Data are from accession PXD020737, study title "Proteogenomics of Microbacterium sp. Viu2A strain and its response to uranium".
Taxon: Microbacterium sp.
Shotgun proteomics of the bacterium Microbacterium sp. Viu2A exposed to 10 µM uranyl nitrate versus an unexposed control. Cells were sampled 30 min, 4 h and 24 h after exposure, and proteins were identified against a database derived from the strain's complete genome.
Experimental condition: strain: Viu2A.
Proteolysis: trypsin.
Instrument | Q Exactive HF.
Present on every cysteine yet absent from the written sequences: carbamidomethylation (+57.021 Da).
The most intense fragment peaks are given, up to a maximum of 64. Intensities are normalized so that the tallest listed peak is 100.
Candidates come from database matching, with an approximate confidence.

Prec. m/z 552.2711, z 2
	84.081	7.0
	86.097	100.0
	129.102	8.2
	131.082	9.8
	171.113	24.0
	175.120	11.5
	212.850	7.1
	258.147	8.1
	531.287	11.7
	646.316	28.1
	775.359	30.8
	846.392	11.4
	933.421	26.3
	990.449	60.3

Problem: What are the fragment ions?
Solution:
y(1) +R	175.120
y(4) +NEL	531.287
y(5) +D	646.316
y(6) +E	775.359
y(7) +A	846.392
y(8) +S	933.421
y(9) +G	990.449
b(2) +IG	171.113
b(3) +S	258.147
immonium L/I	86.097

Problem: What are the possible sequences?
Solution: IGSAEDNELR [secure, 99%]

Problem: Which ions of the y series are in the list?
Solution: y1, y4, y5, y6, y7, y8 and y9.